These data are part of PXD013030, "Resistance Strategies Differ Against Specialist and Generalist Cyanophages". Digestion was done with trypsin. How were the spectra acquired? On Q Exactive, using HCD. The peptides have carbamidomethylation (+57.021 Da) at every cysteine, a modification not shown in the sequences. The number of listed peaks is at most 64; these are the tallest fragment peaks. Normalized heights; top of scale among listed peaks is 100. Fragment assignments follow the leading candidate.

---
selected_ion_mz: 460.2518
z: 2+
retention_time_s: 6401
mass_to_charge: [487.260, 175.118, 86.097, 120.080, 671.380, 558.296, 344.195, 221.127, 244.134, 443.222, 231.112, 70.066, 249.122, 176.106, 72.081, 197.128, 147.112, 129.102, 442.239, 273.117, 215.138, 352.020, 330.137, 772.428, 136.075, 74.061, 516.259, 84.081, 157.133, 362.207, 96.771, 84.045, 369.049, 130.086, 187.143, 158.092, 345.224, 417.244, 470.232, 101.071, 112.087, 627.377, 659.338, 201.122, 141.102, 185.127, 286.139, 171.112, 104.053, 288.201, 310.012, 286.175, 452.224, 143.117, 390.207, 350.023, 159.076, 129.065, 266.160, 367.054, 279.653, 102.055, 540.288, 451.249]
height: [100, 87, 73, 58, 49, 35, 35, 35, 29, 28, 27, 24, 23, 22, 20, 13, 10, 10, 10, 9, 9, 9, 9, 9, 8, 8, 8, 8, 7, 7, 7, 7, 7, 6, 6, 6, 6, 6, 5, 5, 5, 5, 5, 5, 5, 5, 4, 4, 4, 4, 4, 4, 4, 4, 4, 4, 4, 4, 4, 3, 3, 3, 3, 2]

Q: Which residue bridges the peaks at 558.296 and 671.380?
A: They sit 113.084 apart, and that matches leucine or isoleucine (L/I) (residue mass 113.084).

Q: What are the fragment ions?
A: 175.118 y1, 390.207 y4, 487.260 y5, 244.134 y5++, 558.296 y6, 279.653 y6++, 671.380 y7, 772.428 y8, 249.122 b2, 362.207 b3, 158.092 y1-NH3, 470.232 y5-NH3, 540.288 y6-H2O, 231.112 b2-H2O, 344.195 b3-H2O, 221.127 a2, 451.249 precursor-H2O++, 101.071 GA-CO internal, 129.065 GA internal, 157.133 LA-CO internal, 159.076 AS internal, 185.127 LA internal, 187.143 TL-CO internal, 197.128 TL-H2O internal, 215.138 TL internal, 286.175 TLA internal, 70.066 imm(P), 74.061 imm(T), 86.097 imm(L/I), 112.087 imm(R-NH3), 120.080 imm(F)

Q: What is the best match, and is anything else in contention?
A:
- FTLAPGASR	0.99